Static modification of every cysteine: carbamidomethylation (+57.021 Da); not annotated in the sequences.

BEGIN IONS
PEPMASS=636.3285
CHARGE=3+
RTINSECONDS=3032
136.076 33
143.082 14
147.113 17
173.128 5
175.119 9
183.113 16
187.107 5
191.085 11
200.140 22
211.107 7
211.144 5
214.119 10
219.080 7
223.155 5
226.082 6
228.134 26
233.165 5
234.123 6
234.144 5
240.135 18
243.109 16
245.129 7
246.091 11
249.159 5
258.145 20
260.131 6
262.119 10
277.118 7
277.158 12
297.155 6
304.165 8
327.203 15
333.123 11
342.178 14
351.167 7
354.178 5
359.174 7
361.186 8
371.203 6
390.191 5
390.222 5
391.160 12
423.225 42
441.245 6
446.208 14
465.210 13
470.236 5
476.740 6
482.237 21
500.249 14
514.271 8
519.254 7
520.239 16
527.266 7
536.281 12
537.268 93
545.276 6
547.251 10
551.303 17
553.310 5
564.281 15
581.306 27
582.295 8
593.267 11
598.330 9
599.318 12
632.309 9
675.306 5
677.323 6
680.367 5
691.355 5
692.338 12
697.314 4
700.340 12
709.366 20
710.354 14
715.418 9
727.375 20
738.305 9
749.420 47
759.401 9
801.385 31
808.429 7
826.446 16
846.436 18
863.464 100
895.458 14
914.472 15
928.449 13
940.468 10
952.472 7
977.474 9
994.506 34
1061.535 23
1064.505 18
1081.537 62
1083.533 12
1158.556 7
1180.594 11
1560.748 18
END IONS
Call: EKNQVQVSMNLVNFEK
Confidence: confident, 99%
Chemical formula: C82H135N23O27S | Mass error: +1.0 ppm | Intensity explained: 65% | Backbone bonds with an ion: 11 of 15 | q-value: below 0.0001 | Protein match: glutamate formimidoyltransferase (ftcD, A0A0B7GVZ6) | Position in protein: 221-236
Interpreted peaks:
y1+: 147.113
internal VS: 187.107
internal SM-CO: 191.085
internal QV-CO: 200.140
internal VN: 214.119
internal SM: 219.080
internal QV: 228.134
internal NF-CO: 234.123
b2-H2O+: 240.135
internal NQ: 243.109
internal MN: 246.091
b2+: 258.145
y4-H2O++: 260.131
internal NF: 262.119
internal FE: 277.118
internal VQV: 327.203
internal SMN: 333.123
internal NQV: 342.178
b3-H2O+: 354.178
internal MNL: 359.174
internal VNF: 361.186
internal KNQ: 371.203
internal NFE: 391.160
y3+: 423.225
internal NLVN: 441.245
internal QVSM: 446.208
internal NQVQ: 470.236
b4-H2O+: 482.237
b4+: 500.249
y4-H2O+: 519.254
y4-NH3+: 520.239
y4+: 537.268
b5-H2O+: 581.306
b5-NH3+: 582.295
b5+: 599.318
b6-H2O+: 709.366
b6-NH3+: 710.354
b6+: 727.375
y6+: 749.420
y13-H2O++: 759.401
b7-H2O+: 808.429
b7+: 826.446
y7-NH3+: 846.436
y7+: 863.464
b8-H2O+: 895.458
y8-NH3+: 977.474
y8+: 994.506
y9-NH3+: 1064.505
y9+: 1081.537
b10+: 1158.556

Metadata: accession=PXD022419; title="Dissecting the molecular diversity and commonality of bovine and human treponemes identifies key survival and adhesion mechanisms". Conditions of this sample: organism: Treponema phagedenis; material: cell pellet. The digesting enzyme was trypsin. Tandem mass spectra were obtained on Q Exactive.